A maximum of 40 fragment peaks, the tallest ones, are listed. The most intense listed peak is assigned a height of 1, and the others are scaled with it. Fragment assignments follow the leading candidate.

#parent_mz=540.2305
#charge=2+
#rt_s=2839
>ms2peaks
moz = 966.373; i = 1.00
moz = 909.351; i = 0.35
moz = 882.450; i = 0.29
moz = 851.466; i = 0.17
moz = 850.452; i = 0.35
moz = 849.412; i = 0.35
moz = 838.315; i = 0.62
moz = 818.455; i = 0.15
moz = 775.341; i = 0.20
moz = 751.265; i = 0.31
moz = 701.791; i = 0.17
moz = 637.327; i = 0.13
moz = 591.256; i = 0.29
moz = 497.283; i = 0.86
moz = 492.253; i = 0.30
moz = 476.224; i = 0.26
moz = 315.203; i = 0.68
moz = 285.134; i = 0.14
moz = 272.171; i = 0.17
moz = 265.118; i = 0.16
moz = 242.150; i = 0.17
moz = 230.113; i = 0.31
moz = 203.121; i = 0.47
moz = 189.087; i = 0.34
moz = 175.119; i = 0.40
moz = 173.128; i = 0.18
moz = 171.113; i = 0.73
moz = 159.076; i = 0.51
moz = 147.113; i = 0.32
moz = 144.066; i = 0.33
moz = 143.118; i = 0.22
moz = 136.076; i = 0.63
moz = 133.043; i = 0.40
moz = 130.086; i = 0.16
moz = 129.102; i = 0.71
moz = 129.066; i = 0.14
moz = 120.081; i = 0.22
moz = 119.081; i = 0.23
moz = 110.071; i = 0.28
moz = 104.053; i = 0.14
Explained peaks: 175.12 y1; 476.22 y3; 591.26 y4; 838.32 y6; 909.35 y7; 966.37 y8; 171.11 b2; 242.15 b3; 143.12 a2; 133.04 imm(C(cam))
Likeliest peptide: LGASC[Carbamidomethyl]DWDR, almost certain, 99%
Modified residues: carbamidomethylation on C5
Formula: C44H66N14O16S
Explained intensity: 32%
Bond coverage: 6 of 8
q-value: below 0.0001
Observed mass: 1078.446 Da
Residues whose order the peaks leave open: S4-C5, W7-D8

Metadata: For digestion, trypsin was used. These are HCD spectra acquired on Orbitrap Exploris 480.